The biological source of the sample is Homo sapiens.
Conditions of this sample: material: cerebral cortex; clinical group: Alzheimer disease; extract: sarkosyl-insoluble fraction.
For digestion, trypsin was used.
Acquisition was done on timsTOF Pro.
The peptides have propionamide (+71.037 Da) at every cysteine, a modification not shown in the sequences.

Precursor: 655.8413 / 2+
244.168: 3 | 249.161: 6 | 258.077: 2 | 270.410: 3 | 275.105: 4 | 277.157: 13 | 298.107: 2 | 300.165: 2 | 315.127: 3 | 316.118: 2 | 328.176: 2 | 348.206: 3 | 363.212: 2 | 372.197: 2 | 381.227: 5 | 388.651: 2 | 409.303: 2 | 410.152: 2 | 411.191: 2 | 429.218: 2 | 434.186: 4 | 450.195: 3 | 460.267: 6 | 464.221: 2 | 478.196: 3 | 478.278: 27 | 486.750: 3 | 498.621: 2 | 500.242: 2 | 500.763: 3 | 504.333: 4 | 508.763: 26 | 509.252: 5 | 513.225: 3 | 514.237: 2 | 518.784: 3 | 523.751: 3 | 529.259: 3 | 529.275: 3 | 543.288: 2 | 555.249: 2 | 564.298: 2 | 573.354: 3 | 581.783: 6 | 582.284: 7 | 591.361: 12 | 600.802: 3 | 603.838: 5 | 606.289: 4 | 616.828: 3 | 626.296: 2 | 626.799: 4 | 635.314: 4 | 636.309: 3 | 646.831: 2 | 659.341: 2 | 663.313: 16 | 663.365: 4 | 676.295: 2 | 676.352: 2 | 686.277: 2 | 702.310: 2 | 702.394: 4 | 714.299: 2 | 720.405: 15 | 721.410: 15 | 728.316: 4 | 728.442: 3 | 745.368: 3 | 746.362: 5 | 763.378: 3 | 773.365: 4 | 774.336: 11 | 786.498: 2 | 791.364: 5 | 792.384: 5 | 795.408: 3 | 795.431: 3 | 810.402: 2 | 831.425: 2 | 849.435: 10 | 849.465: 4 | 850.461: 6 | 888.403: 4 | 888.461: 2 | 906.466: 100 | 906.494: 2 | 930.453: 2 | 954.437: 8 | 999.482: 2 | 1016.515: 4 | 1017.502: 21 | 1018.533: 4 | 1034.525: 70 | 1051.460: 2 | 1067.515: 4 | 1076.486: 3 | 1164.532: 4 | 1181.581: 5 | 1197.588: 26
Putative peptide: IYQGEELPHPK
Confidence: 0.99
Next best: nothing close
Chemical formula: C60H91N15O18 | Monoisotopic mass: 1309.6667 Da | Share of listed intensity explained: 58% | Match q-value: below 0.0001 | Observed mass: 1309.668 Da
Annotated peaks: 244.168 -> y2, 249.161 -> a2, 277.157 -> b2, 363.212 -> y3-H2O, 381.227 -> y3, 460.267 -> y4-H2O, 478.196 -> internal YQGE, 478.278 -> y4, 508.763 -> y9-H2O++, 509.252 -> y9-NH3++, 591.361 -> y5, 646.831 -> precursor-H2O++, 702.310 -> b6-H2O, 702.394 -> y6-H2O, 720.405 -> y6, 831.425 -> y7-H2O, 849.435 -> y7, 888.461 -> y8-H2O, 906.466 -> y8, 930.453 -> b8, 1016.515 -> y9-H2O, 1017.502 -> y9-NH3, 1034.525 -> y9, 1067.515 -> b9, 1197.588 -> y10